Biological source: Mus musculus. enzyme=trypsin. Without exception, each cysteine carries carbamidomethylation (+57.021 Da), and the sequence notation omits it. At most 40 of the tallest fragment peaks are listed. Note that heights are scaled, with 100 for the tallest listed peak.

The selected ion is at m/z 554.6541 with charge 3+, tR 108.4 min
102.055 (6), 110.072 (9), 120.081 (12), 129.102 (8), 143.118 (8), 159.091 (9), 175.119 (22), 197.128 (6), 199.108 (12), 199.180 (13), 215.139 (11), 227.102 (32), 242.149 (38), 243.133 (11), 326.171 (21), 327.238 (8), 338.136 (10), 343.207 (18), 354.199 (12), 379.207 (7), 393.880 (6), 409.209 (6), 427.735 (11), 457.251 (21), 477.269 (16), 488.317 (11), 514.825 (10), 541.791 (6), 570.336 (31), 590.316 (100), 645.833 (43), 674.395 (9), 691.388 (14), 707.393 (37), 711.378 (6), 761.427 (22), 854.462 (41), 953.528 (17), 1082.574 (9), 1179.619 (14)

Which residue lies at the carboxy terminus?
R = arginine.

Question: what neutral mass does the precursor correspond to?
Result 1660.940 Da; calc: (m/z − 1.00728) × 3.

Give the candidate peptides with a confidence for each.
LQHIQAPLSWTLVR (confidence 99%)

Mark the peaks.
b2 242.149, y6 761.427, y1 175.119, b6 691.388, y4 488.317, Imm-H 110.072, y5 674.395, Imm-W 159.091, b3 379.207

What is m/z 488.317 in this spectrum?
The signal at m/z 488.317 is annotated y4: the last 4 residues (TLVR), charge 1+.